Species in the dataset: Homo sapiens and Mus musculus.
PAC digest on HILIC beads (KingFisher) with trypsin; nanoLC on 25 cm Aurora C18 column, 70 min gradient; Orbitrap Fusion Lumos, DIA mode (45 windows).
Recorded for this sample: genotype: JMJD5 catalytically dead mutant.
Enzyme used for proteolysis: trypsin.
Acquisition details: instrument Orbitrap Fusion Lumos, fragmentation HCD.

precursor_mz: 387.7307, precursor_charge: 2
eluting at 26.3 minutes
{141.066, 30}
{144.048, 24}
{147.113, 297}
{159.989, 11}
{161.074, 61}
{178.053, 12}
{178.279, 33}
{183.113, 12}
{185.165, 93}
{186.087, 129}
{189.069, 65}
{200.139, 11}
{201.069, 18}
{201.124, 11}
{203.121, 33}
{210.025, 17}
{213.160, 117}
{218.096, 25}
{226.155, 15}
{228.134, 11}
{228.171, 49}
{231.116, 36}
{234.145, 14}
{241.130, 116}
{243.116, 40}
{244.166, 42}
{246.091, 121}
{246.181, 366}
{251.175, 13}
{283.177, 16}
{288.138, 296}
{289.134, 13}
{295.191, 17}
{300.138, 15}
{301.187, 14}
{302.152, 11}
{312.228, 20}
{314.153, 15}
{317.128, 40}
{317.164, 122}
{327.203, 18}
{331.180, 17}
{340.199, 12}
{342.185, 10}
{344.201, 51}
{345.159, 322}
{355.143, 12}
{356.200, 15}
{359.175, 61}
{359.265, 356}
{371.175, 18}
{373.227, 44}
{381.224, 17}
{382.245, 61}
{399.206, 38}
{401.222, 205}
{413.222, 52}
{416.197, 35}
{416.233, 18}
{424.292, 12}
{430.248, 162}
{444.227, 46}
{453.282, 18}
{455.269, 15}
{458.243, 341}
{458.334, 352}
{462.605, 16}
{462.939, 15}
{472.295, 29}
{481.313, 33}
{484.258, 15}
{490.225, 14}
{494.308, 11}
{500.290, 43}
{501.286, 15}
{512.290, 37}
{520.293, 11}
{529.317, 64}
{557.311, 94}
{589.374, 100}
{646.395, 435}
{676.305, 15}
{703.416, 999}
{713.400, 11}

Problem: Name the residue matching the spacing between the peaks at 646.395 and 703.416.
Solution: The distance between the peaks is 57.021, which fits the residue mass of glycine (G), 57.021.

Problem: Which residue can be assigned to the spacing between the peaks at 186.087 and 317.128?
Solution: Gap of 131.041 observed, consistent with residue mass 131.040 for methionine (M).

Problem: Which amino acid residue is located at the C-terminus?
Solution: Lysine, written K.

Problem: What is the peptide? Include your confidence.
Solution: AGGMVLVK
How sure: near certain, 99%
Alternative assignments: none close

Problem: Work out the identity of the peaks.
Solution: 147.113 y1 | 246.181 y2 | 359.265 y3 | 458.334 y4 | 589.374 y5 | 295.191 y5^2 | 646.395 y6 | 703.416 y7 | 186.087 b3 | 317.128 b4 | 416.197 b5 | 228.171 y2-H2O | 289.134 a4 | 161.074 internal-GM-CO | 185.165 internal-VL-CO | 189.069 internal-GM | 203.121 internal-MV-CO | 213.160 internal-VL | 231.116 internal-MV | 246.091 internal-GGM | 288.138 internal-GMV | 312.228 internal-VLV | 344.201 internal-MVL | 345.159 internal-GGMV | 401.222 internal-GMVL